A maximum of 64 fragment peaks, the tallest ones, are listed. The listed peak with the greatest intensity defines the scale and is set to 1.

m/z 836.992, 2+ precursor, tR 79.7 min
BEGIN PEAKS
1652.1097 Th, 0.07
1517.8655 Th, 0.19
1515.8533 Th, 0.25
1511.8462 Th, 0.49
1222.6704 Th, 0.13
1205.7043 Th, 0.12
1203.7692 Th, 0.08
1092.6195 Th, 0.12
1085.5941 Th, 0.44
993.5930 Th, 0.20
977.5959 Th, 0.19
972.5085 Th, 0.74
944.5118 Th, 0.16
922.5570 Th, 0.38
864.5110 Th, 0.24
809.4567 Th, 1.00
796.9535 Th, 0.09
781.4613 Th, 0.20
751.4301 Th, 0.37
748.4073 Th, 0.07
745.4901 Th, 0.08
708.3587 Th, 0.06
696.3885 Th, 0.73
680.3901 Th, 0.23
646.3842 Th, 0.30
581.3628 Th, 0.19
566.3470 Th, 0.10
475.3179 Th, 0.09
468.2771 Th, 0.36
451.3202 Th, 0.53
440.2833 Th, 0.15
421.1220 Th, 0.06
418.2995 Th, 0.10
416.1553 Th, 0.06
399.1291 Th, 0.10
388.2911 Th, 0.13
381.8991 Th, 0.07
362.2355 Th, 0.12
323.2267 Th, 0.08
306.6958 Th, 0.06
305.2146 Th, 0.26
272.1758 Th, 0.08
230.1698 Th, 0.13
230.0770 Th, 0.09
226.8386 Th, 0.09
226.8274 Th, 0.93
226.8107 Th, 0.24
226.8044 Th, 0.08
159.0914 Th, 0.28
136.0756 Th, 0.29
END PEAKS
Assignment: (tmtpro)-YLDLIANDK(tmtpro)
Probability correct: 0.99
Modifications: a TMTpro tag on the N-terminus and a TMTpro tag on K9 | Elemental formula: C64[13C]14H127N13[15N]4O22 | Monoisotopic mass: 1671.9693 Da | Intensity explained: 40% | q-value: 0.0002 | Precursor neutral mass: 1671.969 Da | Residues the ladder does not order: none
Peak annotations: imm. Y (136.0756), internal-ND (230.0770), tag ion (305.2146), a1+ (440.2833), y1+ (451.3202), b1+ (468.2771), y2+ (566.3470), b2+ (581.3628), y3+ (680.3901), b3+ (696.3885), y4+ (751.4301), y5+ (864.5110), b5+ (922.5570), y6+ (977.5959), b6+ (993.5930), y7+ (1092.6195), y8+ (1205.7043), b8+ (1222.6704)

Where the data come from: Proteins were cut into peptides with trypsin. Recorded on Orbitrap Fusion Lumos.